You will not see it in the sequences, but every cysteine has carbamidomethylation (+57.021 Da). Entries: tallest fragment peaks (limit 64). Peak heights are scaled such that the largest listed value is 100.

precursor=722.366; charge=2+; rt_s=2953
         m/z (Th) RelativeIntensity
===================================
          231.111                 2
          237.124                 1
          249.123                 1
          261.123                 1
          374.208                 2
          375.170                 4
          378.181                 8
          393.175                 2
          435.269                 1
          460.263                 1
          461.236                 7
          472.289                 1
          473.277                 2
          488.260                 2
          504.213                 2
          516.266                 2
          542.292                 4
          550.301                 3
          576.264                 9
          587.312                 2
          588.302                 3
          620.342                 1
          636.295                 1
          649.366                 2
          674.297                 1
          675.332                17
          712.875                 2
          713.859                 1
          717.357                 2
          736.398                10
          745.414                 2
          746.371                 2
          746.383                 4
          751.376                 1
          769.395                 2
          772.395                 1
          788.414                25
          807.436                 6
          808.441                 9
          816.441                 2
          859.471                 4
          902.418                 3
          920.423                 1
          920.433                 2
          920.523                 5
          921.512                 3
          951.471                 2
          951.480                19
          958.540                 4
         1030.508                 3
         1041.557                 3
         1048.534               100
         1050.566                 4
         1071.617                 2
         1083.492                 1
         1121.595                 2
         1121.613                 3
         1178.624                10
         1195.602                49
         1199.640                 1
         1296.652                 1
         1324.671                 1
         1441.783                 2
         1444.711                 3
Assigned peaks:
- y4, 461.236
- y5 +D, 576.264
- y6 +V, 675.332
- y7 +L, 788.414
- y8 +Y, 951.480
- y9 +P, 1048.534
- y10 +F, 1195.602
- y11 +T, 1296.652
- b2 +FT, 249.123
- b6, 769.395
- b2-H2O, 231.111
- b3-H2O, 378.181
- b6-H2O, 751.376
- internal-PY, 261.123
- internal-PYL, 374.208
- internal-PYLV, 473.277
- internal-PYLVD, 588.302
Plausible peptides:
#1 FTFPYLVDEGQK	0.99
Modifications: none; Share of listed intensity explained: 65%; Backbone bonds with an ion: 8 of 11; Measured neutral mass: 1442.717 Da; Order not shown by the fragments: E9-K12

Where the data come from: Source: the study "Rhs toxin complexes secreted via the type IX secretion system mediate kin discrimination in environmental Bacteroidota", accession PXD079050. The sample derives from Chryseobacterium nematophagum. The sample: material: culture supernatant (secreted proteins); time: overnight culture; extract: TCA precipitation. Protein digestion was performed with trypsin. What were the spectra measured on? timsTOF HT.